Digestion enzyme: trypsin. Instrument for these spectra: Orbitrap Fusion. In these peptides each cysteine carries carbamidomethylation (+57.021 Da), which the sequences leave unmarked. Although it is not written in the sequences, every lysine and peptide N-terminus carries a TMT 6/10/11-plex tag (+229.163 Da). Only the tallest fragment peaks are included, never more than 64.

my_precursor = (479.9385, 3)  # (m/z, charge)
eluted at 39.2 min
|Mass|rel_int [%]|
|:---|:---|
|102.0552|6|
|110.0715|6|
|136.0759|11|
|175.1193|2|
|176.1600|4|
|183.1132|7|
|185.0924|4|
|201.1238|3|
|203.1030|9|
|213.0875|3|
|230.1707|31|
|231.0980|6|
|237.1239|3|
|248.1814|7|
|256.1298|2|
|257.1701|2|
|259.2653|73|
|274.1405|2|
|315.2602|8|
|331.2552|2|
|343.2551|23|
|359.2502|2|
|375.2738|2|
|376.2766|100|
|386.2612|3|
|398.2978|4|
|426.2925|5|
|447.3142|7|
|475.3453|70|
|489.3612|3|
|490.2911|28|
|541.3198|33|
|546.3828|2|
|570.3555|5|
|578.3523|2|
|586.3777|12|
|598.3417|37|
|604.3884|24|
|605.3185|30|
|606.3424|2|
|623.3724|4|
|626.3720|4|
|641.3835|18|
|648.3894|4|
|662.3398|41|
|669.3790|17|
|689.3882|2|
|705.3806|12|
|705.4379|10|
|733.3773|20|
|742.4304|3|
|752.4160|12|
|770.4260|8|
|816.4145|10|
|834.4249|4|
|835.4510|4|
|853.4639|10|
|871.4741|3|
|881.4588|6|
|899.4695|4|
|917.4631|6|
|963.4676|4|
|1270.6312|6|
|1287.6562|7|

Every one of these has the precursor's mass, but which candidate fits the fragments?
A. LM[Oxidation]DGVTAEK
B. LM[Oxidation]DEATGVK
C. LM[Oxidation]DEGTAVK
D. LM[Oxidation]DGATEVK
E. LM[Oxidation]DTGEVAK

Pick D, LM[Oxidation]DGATEVK.

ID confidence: 0.99
Marked peaks:
376.2766: y1
475.3453: y2
662.3398: b4
598.3417: b4-CH4SO
541.3198: b3-CH4SO
230.1707: tag ion
605.3185: b3
490.2911: b2
604.3884: y3
343.2551: b1
733.3773: b5
669.3790: b5-CH4SO
705.3806: a5
586.3777: y3-H2O
816.4145: b6-H2O
705.4379: y4
203.1030: TE-CO internal
315.2602: a1
770.4260: b6-CH4SO
231.0980: TE internal
102.0552: imm. E
426.2925: b2-CH4SO
899.4695: b7-CH4SO
834.4249: b6
963.4676: b7
213.0875: TE-H2O internal
359.2502: y1-NH3